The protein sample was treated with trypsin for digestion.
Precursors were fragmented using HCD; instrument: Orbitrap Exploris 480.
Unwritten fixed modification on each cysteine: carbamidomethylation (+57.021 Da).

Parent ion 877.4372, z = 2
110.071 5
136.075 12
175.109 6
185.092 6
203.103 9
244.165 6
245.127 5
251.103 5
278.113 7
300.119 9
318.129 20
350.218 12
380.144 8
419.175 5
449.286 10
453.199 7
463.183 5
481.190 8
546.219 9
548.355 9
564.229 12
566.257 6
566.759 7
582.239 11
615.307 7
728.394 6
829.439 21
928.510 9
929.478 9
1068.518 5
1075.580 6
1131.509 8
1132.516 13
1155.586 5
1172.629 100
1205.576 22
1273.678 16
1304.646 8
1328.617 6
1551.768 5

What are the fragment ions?
244.165: y2 +PK, 615.307: y6, 728.394: y7 +L, 829.439: y8 +T, 928.510: y9 +V, 1075.580: y10 +F, 1172.629: y11 +P, 1273.678: y12 +T, 1551.768: y14 +DY, 203.103: b2 +TT, 318.129: b3 +D, 481.190: b4 +Y, 582.239: b5 +T, 185.092: b2-H2O, 300.119: b3-H2O, 463.183: b4-H2O, 564.229: b5-H2O, 175.109: a2, 453.199: a4, 245.127: internal PF, 380.144: internal TDY, 136.075: Imm-Y

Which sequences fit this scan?
TTDYTPFVTLNGEAPK (prob. 99%)

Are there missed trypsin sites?
None were missed.

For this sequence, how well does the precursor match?
m/z (calc) = 877.4358; error = +1.6 ppm.